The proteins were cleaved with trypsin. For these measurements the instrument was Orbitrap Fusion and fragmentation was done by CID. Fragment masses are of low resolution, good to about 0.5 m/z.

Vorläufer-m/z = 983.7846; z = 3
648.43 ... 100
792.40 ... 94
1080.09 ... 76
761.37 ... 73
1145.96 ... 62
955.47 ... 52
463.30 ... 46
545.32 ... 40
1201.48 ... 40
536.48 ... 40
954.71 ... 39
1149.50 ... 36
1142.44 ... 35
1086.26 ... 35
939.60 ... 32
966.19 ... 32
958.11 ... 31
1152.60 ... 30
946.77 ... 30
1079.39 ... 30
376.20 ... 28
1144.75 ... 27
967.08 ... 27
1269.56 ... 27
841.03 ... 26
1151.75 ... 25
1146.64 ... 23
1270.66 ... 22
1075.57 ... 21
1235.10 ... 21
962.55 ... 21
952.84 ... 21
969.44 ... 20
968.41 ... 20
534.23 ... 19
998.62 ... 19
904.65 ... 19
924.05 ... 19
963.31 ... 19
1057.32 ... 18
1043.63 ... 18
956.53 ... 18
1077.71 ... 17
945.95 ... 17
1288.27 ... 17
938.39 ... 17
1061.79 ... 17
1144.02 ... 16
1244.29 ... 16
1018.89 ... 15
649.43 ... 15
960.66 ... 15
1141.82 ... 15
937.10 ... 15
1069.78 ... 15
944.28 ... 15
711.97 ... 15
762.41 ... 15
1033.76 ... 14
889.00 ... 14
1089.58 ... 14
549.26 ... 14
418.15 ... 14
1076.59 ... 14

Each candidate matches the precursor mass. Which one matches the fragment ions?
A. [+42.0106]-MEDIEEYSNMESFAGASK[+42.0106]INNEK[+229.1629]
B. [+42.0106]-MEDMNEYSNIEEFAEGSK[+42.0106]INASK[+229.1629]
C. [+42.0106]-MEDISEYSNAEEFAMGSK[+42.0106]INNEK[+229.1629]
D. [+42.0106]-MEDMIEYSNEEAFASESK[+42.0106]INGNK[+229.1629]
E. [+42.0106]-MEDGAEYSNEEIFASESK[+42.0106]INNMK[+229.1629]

Candidate B, [+42.0106]-MEDMNEYSNIEEFAEGSK[+42.0106]INASK[+229.1629]. The counts of b and y ions that match are 4 for A, 20 for B, 2 for C, 9 for D and 4 for E.

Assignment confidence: secure, 99%
Fragment annotation: 376.20 [y1] | 418.15 [b3] | 463.30 [y2] | 534.23 [y3] | 549.26 [b4] | 648.43 [y4] | 649.43 [y4 iso1] | 711.97 [y11++] | 761.37 [y5] | 762.41 [y5 iso1] | 792.40 [b6] | 841.03 [y13++] | 954.71 [y15++] | 955.47 [b7] | 956.53 [b7 iso1] | 966.19 [b16++] | 1018.89 [y7] | 1075.57 [y8] | 1076.59 [y8 iso1] | 1144.02 [y18++] | 1151.75 [b19++] | 1201.48 [y19++] | 1235.10 [b21-H2O++] | 1244.29 [b21++] | 1269.56 [b10] | 1270.66 [b10 iso1]